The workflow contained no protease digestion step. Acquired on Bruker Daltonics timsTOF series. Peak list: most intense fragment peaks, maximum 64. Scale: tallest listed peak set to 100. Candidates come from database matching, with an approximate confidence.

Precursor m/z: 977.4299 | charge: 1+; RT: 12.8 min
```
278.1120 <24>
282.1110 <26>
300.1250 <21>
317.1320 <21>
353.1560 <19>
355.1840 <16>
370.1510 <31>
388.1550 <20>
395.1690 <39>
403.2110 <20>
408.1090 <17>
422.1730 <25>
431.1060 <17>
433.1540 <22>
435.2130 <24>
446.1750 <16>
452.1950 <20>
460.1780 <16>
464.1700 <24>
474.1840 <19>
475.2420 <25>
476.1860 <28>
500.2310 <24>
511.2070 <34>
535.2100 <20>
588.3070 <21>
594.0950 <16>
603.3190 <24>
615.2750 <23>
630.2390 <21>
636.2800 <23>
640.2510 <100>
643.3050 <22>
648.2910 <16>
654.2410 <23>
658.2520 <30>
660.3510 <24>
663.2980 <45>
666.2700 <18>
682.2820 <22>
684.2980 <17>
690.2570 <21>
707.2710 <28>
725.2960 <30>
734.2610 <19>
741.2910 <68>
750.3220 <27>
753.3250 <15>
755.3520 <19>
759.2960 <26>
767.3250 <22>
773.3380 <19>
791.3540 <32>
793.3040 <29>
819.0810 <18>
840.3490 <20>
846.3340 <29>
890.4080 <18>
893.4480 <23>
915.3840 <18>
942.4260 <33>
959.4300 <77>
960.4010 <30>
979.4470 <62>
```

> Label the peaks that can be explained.
753.3250: y7, 890.4080: y8 +H, 353.1560: b3 +SHQ, 658.2520: b6 +SSM, 759.2960: b7 +T, 846.3340: b8 +S, 422.1730: b4-H2O, 640.2510: b6-H2O, 741.2910: b7-H2O, 959.4300: p-H2O, 960.4010: p-NH3

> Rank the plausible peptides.
SHQSSMTSL (prob. 0.99)